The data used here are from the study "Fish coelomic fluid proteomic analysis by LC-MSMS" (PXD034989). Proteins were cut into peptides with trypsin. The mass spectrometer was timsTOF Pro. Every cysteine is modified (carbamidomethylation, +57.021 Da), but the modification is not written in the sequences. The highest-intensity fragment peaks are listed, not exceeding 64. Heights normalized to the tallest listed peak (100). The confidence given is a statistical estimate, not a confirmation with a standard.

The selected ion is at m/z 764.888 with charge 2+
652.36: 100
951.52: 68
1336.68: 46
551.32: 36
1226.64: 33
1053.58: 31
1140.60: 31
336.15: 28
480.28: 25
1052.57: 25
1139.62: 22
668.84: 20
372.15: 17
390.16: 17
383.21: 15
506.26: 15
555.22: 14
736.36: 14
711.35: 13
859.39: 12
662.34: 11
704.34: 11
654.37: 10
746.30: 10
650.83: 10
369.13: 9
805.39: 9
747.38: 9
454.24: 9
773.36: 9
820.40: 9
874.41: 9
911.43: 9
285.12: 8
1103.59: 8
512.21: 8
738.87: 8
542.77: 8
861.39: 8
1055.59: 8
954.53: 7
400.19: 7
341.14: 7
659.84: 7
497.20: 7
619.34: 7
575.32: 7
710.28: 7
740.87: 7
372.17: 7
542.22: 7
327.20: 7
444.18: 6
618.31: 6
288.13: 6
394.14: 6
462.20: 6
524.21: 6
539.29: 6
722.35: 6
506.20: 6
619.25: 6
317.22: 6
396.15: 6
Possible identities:
1. SSQSSTWLTAYVAK (very strong)
Formula: C68H105N17O23
Theoretical neutral mass: 1527.7569 Da
From protein: Complement C3-like (LOC113097363, A0A6P6PBH0)
Protein positions: 1057-1070
Observed mass: 1527.761 Da
Peak labels: 285.12 -> b3-H2O; 317.22 -> y3; 336.15 -> TAY internal; 372.15 -> b4-H2O; 390.16 -> b4; 462.20 -> SSTW internal; 480.28 -> y4; 551.32 -> y5; 652.36 -> y6; 668.84 -> y12-H2O 2+; 746.30 -> b7-H2O; 859.39 -> b8-H2O; 951.52 -> y8; 1052.57 -> y9; 1053.58 -> y9 isotope; 1139.62 -> y10; 1226.64 -> y11; 1336.68 -> y12-H2O